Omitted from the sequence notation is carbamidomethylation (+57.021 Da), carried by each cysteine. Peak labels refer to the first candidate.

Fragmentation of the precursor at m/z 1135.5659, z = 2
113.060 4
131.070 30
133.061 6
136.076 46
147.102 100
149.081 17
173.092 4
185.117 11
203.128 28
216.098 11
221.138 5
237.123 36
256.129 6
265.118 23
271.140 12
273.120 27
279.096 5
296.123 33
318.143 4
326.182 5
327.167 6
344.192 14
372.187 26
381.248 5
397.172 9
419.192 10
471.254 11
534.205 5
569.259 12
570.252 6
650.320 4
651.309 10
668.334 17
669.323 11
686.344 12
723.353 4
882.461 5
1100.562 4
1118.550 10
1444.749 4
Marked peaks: 133.061 = y1 +N, 296.123 = y2 +Y, 397.172 = y3 +T, 569.259 = y5 +TA, 216.098 = b2 +TN, 273.120 = b3 +G, 372.187 = b4 +V, 471.254 = b5 +V, 686.344 = b8 +GSA, 882.461 = b10 +PV, 279.096 = y2-NH3, 668.334 = b8-H2O, 669.323 = b8-NH3, 344.192 = a4, 256.129 = internal SAP, 271.140 = internal NGV, 381.248 = internal APVL, 136.076 = immonium Y
Sequence: TNGVVGSAPVLASNGTLYTATYN (prob. 90%)
Modifications: none; Chemical formula: C99H156N26O35; Monoisotopic mass: 2269.1226 Da; Error: -2.4 ppm; Share of listed intensity explained: 45%; Bonds covered: 10 of 22; Termini: one end was not made by the enzyme

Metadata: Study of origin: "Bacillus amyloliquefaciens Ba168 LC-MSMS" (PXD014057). Origin (species): Bacillus amyloliquefaciens. Sample conditions: strain: Ba168 (CGMCC 6462); material: culture supernatant proteins; medium: inorganic nitrogen medium (glucose, ammonium sulfate); time: 72 h; extract: ammonium sulfate precipitate, tryptic digest. The enzyme used for digestion was trypsin. For these measurements the instrument was Q Exactive.